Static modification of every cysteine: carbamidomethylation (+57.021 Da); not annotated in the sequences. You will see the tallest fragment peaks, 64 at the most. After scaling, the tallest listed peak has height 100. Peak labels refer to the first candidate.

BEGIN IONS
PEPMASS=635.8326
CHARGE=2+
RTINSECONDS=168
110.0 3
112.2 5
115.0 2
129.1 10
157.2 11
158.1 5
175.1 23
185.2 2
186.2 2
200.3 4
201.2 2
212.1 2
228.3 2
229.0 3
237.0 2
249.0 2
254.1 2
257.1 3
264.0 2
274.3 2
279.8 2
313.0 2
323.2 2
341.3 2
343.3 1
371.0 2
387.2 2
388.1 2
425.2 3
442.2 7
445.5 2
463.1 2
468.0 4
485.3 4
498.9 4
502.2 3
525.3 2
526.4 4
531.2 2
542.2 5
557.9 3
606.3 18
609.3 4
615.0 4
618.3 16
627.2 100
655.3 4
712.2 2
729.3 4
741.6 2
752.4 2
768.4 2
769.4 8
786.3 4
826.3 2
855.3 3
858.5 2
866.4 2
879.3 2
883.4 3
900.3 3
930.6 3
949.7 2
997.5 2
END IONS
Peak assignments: 129.1 [a1+] | 157.2 [y1-H2O+] | 175.1 [y1+] | 257.1 [y2-NH3+] | 274.3 [y2+] | 341.3 [b3+] | 485.3 [y4-NH3+] | 502.2 [y4+] | 525.3 [b5-NH3+] | 542.2 [b5+] | 557.9 [y10++] | 627.2 [p-H2O++] | 655.3 [b6+] | 729.3 [y6+] | 752.4 [b7-NH3+] | 769.4 [b7+] | 866.4 [b8-NH3+] | 883.4 [b8+] | 930.6 [y8+] | 997.5 [b9+]
Candidates, best first:
#1 RPSSNLNNNVR, probability 99%
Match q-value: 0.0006
Observed mass: 1269.651 Da
Stretches of unproven order: P2-S3, S4-N5

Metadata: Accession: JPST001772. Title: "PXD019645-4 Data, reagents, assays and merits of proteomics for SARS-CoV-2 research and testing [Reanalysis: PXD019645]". Cell lysates digested, fractionated, analysed by LC-MS/MS on an Orbitrap Fusion Lumos. Proteins were digested with trypsin. The peptides were measured on Orbitrap Fusion Lumos. Low-resolution MS/MS; allow 0.5 m/z on fragment masses.